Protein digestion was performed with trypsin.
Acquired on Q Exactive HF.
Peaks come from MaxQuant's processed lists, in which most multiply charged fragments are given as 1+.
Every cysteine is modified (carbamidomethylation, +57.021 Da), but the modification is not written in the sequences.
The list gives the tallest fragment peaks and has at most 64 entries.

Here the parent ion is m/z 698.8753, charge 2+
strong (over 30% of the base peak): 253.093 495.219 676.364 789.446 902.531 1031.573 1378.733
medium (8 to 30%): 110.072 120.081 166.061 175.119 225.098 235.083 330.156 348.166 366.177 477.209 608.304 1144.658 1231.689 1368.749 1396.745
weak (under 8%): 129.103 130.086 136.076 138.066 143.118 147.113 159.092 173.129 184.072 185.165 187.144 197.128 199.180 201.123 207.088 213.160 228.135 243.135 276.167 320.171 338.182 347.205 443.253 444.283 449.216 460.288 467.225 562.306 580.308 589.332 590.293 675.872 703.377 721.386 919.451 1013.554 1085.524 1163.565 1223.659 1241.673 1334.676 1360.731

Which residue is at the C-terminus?
Arginine (R)

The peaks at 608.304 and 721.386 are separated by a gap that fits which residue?
The observed gap, 113.082, agrees with the residue mass of leucine or isoleucine (L/I), 113.084.

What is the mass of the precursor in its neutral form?
The value is 1395.736 Da, the product of (m/z − 1.00728) and 2.

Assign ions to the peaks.
175.119 y_1 +R; 276.167 y_2 +T; 347.205 y_3 +A; 460.288 y_4 +L; 589.332 y_5 +E; 676.364 y_6 +S; 789.446 y_7 +L; 902.531 y_8 +I; 1031.573 y_9 +E; 1144.658 y_10 +L; 1231.689 y_11 +S; 166.061 b_1 +(+27.99)-H; 253.093 b_2 +S; 366.177 b_3 +L; 495.219 b_4 +E; 608.304 b_5 +I; 721.386 b_6 +L; 1013.554 y_9-H2O; 235.083 b_2-H2O; 348.166 b_3-H2O; 477.209 b_4-H2O; 590.293 b_5-H2O; 703.377 b_6-H2O; 919.451 b_8-H2O; 138.066 a_1; 225.098 a_2; 338.182 a_3; 467.225 a_4; 580.308 a_5; 1396.745 precursor; 173.129 internal SL-CO; 201.123 internal SL; 243.135 internal LE; 443.253 internal SLEI; 110.072 imm. H

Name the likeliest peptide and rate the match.
* (+27.99)-HSLEILSELATR (probable)

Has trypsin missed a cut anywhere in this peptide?
Zero missed sites.